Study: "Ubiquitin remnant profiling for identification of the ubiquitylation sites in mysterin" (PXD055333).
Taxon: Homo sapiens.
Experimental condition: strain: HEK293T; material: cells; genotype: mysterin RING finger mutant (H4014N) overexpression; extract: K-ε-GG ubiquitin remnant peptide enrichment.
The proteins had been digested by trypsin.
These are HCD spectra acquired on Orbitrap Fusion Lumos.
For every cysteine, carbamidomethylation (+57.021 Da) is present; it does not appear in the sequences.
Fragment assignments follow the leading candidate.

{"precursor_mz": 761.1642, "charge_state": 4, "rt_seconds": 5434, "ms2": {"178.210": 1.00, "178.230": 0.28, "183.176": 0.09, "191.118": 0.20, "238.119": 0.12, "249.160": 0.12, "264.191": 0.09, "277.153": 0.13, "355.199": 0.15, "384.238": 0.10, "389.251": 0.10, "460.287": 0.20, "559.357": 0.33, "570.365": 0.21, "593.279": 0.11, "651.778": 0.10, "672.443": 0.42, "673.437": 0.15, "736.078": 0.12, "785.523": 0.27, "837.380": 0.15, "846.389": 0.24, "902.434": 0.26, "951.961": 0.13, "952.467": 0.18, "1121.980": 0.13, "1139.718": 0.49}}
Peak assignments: y2 389.251, y3 460.287, y4 559.357, y5 672.443, y6 785.523, y10 1139.718, y10++ 570.365, b16++ 902.434, b17++ 951.961, b15-NH3++ 837.380, a2 191.118, VPSA internal 355.199, b17++ isotope 952.467
Top hit: AFSEADM[Oxidation]ERPLQELGLVPSAVLIVAK[GG]K
P(correct): 85%
Alternative assignments: none close
Calculated monoisotopic mass: 3040.6267 Da; Precursor mass error: +0.3 ppm; Explained intensity: 53%; Source protein: UBX domain-containing protein 1 (UBXN1, Q04323); Protein positions: 268-294; Protein's organism: Homo sapiens; Measured neutral mass: 3040.628 Da; Stretches of unproven order: A1-L16, P18-V21, K26-K27